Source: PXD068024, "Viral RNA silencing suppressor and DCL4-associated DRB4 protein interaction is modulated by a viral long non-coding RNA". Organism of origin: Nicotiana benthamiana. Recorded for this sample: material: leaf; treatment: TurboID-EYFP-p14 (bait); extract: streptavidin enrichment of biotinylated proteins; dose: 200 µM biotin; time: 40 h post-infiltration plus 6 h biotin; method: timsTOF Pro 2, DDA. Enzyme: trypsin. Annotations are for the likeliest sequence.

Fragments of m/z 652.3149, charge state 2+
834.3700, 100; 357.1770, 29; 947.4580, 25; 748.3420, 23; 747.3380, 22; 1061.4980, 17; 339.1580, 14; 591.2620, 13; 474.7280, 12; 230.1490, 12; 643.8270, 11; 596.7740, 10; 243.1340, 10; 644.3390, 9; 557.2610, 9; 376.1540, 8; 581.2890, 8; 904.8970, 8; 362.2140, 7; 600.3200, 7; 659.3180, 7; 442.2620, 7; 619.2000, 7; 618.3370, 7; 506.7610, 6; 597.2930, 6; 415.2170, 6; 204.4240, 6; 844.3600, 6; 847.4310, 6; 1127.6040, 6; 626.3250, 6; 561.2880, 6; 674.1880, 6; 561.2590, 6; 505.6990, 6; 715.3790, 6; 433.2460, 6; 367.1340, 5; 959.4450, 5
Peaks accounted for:
561.2880  y4
747.3380  y6
834.3700  y7
947.4580  y8
1061.4980  y9
243.1340  b2
357.1770  b3
415.2170  y3-NH3
597.2930  b6-NH3
Proposed peptides:
- ELNISGEEAWR - very strong
Modified residues: none
Chemical formula: C56H86N16O20
Calculated mass: 1302.6204 Da
Mass error: -4.0 ppm
Explained intensity: 47%
Backbone bonds with an ion: 5 of 10
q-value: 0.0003
Neutral mass: 1302.615 Da
Order not fixed by the main ion series: E1-L2, G6-E7, E8-R11